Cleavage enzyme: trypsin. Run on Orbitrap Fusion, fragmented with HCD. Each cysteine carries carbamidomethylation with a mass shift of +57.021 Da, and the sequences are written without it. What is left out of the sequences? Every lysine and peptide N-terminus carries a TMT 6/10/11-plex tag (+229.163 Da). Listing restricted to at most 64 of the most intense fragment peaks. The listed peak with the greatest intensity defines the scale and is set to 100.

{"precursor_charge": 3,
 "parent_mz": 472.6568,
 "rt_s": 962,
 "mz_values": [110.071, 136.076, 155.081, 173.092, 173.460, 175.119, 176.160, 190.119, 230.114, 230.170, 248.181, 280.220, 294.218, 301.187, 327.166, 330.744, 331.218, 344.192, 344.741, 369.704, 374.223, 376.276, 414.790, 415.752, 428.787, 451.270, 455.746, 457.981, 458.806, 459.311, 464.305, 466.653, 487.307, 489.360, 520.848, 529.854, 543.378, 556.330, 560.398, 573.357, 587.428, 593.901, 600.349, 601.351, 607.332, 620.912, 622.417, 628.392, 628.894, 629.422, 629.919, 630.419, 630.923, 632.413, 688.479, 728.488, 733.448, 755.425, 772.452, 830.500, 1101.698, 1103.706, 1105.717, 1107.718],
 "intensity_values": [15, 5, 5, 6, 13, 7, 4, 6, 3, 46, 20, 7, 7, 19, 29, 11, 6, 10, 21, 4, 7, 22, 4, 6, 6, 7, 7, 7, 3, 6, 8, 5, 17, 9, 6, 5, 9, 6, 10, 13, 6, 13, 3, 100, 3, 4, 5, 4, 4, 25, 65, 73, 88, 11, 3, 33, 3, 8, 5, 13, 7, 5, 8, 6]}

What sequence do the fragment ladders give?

A neutral mass of 1414.949 Da follows from the precursor at m/z 472.6568 with charge 3+.

For the y series, read from the C-terminus and start from water plus a proton (19.018):
y1 376.276: +357.258 = K(+229.16)
y2 489.360: +113.084 = L/I
y3 560.398: +71.038 = A
y5 728.488: +168.090 = perhaps A + P (order unknown)
Step from the last y ion to MH+: 687.47 = perhaps K(+229.16) + T, after taking off the terminal +229.16 (order unknown)

b ladder, starting at 1.007 for a proton, read from the N-terminus:
b1 331.218: +330.211 = T with the terminal +229.16
b2 688.479: +357.261 = K(+229.16)

Result: TK[gap 168.090]ALK, incomplete where a mass is shown. L stands for leucine or isoleucine, which have the same mass.

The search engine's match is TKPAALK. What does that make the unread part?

168.090 = PA (calculated 168.090)
Peptide mass: 1414.948 Da (calculated).

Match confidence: good, 95%
Peak annotations:
376.276,y1
489.360,y2
560.398,y3
728.488,y5
543.378,y6++
331.218,b1
688.479,b2
344.741,b2++
428.787,b4++
464.305,b5++
520.848,b6++
466.653,prec-H2O+++
230.170,intact tag